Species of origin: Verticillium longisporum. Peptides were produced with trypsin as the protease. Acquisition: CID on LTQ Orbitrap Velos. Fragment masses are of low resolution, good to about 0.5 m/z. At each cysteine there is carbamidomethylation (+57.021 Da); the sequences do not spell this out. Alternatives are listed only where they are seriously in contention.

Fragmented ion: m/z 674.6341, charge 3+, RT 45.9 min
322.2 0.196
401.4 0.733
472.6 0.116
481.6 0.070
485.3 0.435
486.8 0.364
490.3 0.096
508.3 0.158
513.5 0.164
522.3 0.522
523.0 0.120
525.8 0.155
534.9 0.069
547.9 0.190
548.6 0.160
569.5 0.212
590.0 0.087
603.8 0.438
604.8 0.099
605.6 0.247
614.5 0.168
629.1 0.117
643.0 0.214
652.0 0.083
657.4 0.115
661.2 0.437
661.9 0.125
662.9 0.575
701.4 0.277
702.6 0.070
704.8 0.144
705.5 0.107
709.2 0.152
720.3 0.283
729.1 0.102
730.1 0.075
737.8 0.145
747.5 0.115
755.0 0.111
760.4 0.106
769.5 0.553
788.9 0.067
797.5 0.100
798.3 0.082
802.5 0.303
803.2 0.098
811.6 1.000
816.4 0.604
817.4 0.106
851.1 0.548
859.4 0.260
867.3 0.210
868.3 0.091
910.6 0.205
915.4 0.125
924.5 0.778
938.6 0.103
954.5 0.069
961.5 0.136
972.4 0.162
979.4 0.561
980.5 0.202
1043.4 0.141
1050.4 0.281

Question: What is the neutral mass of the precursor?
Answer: 2020.880 Da, i.e. (m/z − 1.00728) × 3.

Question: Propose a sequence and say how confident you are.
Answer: THAEAFSDIAYDSEYFR
Reliability: 0.99

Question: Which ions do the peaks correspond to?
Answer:
322.2 → y2
485.3 → y3
486.8 → b9²⁺
490.3 → y7²⁺
522.3 → b10²⁺
525.8 → y8²⁺
603.8 → b11²⁺
657.4 → b6
661.2 → b12²⁺
701.4 → y5
704.8 → b13²⁺
760.4 → b14-H2O²⁺
769.5 → b14²⁺
816.4 → y6
817.4 → y6+i
851.1 → b15²⁺
859.4 → b8
915.4 → b16-H2O²⁺
924.5 → b16²⁺
954.5 → b9-H2O
972.4 → b9
979.4 → y7
980.5 → y7+i
1050.4 → y8

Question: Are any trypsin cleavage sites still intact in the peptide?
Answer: The peptide contains none.

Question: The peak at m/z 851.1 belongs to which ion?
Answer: m/z 851.1 is b15²⁺: the first 15 residues (THAEAFSDIAYDSEY), charge 2+.

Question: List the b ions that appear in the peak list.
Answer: b6, b8, b9, b10, b11, b12, b13, b14, b15 and b16.